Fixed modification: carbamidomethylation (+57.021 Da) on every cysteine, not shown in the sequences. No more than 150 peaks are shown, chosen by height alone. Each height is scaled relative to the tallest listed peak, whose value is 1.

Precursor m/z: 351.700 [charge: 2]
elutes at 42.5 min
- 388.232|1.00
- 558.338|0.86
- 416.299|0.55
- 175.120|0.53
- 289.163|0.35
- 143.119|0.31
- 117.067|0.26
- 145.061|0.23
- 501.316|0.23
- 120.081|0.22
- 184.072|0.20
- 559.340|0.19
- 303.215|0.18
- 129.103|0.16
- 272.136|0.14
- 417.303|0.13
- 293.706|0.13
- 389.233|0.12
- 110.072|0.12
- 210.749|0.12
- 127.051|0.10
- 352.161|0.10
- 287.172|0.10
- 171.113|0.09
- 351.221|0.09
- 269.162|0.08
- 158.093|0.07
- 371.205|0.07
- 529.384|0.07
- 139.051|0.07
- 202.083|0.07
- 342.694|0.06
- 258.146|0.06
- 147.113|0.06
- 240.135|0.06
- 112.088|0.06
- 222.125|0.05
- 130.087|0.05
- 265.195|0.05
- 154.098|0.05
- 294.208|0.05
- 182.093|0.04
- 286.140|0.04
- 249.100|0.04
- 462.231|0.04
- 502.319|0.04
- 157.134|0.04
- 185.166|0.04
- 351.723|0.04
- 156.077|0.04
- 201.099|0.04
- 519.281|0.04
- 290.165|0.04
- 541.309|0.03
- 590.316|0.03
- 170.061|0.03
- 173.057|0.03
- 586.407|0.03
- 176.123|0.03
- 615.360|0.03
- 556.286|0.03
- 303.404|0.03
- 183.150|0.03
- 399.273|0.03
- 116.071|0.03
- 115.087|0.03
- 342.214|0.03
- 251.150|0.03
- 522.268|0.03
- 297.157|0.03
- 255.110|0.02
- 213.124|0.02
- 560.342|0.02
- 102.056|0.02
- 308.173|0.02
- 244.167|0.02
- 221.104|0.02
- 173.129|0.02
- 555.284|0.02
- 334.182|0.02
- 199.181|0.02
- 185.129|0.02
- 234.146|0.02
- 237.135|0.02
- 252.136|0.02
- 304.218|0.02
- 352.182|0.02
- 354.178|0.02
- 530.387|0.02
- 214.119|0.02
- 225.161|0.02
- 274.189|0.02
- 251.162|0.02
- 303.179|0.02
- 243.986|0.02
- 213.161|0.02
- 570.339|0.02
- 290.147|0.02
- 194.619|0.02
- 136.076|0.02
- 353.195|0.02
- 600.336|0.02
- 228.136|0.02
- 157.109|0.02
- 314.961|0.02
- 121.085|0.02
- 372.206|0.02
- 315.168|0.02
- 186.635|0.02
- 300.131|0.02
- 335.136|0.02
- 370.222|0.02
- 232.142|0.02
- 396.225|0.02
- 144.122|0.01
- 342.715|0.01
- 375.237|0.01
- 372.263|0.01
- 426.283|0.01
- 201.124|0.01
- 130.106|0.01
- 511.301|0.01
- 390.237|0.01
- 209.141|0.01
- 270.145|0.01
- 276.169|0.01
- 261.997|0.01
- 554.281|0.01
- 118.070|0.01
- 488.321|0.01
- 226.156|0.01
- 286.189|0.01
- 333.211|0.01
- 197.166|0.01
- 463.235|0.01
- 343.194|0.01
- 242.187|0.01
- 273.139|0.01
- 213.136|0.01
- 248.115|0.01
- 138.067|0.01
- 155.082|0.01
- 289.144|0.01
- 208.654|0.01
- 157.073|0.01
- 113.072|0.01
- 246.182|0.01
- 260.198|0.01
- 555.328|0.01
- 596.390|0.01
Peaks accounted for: [(175.120, "y1+"), (289.163, "y2+"), (388.232, "y3+"), (501.316, "y4+"), (251.162, "y4++"), (558.338, "y5+"), (145.061, "b2+"), (202.083, "b3+"), (315.168, "b4+"), (157.109, "y1-H2O+"), (158.093, "y1-NH3+"), (272.136, "y2-NH3+"), (370.222, "y3-H2O+"), (371.205, "y3-NH3+"), (541.309, "y5-NH3+"), (127.051, "b2-H2O+"), (184.072, "b3-H2O+"), (297.157, "b4-H2O+"), (396.225, "b5-H2O+"), (117.067, "a2+"), (287.172, "a4+"), (342.694, "prec-H2O++"), (143.119, "int(GL-CO)"), (171.113, "int(GL)"), (185.166, "int(LV-CO)"), (213.161, "int(LV)"), (214.119, "int(VN)"), (240.135, "int(SGL-H2O)"), (258.146, "int(SGL)"), (112.088, "imm. R-NH3"), (118.070, "a2+ M+1"), (144.122, "int(GL-CO) M+1"), (176.123, "y1+ M+1"), (273.139, "y2-NH3+ M+1"), (290.165, "y2+ M+1"), (343.194, "prec-H2O++ M+1"), (372.206, "y3-NH3+ M+1"), (389.233, "y3+ M+1"), (390.237, "y3+ M+2"), (502.319, "y4+ M+1"), (559.340, "y5+ M+1"), (560.342, "y5+ M+2")]
Matches:
  GSGLVNR, 0.98
Chemical formula: C28H51N11O10
Share of listed intensity explained: 57%
Bond coverage: 5 of 6
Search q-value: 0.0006
Protein's organism: Drosophila melanogaster
Measured neutral mass: 701.385 Da

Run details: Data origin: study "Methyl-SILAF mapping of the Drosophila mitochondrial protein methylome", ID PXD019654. Material from Drosophila melanogaster was analysed. Proteins were proteolysed with trypsin. Note that fragmentation was by HCD.